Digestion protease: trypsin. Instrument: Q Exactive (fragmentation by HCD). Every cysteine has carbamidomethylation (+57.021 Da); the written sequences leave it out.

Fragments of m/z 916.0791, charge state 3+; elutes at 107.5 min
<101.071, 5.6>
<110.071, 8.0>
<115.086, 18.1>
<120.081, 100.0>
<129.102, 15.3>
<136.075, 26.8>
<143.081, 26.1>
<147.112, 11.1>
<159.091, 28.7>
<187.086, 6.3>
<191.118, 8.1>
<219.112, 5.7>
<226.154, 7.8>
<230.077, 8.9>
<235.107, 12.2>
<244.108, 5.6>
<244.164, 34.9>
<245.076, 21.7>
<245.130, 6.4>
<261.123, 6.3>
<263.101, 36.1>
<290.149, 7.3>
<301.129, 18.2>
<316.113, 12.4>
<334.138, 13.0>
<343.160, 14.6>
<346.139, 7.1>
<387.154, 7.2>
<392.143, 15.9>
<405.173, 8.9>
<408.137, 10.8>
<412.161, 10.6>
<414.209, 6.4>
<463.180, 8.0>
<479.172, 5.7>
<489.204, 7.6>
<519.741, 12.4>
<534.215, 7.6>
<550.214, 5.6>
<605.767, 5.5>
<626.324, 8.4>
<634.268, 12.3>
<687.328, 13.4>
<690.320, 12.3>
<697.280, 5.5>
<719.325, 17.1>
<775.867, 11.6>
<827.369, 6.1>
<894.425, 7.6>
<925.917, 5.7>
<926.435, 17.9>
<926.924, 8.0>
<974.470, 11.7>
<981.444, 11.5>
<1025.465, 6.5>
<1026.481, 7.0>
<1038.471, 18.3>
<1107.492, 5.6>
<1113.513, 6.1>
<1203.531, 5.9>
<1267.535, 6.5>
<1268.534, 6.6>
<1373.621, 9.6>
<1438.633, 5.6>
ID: AAFDEYAQGGWIGLGGDPNHGGQGM[Oxidation]PK
Reliability: 0.99
PTMs: oxidation on M25
Elemental formula: C120H172N34O39S
Precursor error: -3.2 ppm
Matched intensity: 82%
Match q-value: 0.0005
Fragment matches: 120.08 (immonium F); 263.10 (internal FD); 244.16 (y2); 159.09 (immonium W); 136.08 (immonium Y); 143.08 (b2); 245.08 (internal DE); 1038.47 (y10); 301.13 (internal GGW); 115.09 (a2); 719.33 (y15²⁺); 392.14 (internal FDE); 129.10 (y1-H2O); 343.16 (internal LGGD); 687.33 (y15-CH4SO²⁺); 334.14 (internal AFD); 519.74 (y10²⁺); 634.27 (y13²⁺); 690.32 (y7); 235.11 (internal YA); 974.47 (y10-CH4SO); 775.87 (y16²⁺); 981.44 (y20-NH3²⁺); 147.11 (y1); 408.14 (internal DEY); 230.08 (internal GGD); 405.17 (b4); 626.32 (y7-CH4SO); 191.12 (internal AF-CO); 463.18 (internal AFDE); 110.07 (immonium H); 226.15 (y2-H2O); 534.22 (b5); 290.15 (b3); 1268.53 (y13 13C); 1267.54 (y13); 1025.47 (y21²⁺); 414.21 (internal GGWI); 827.37 (y8); 925.92 (y19²⁺); 479.17 (internal DEYA); 219.11 (internal AF); 244.11 (internal GW); 101.07 (immonium Q); 697.28 (b6); 605.77 (y12²⁺)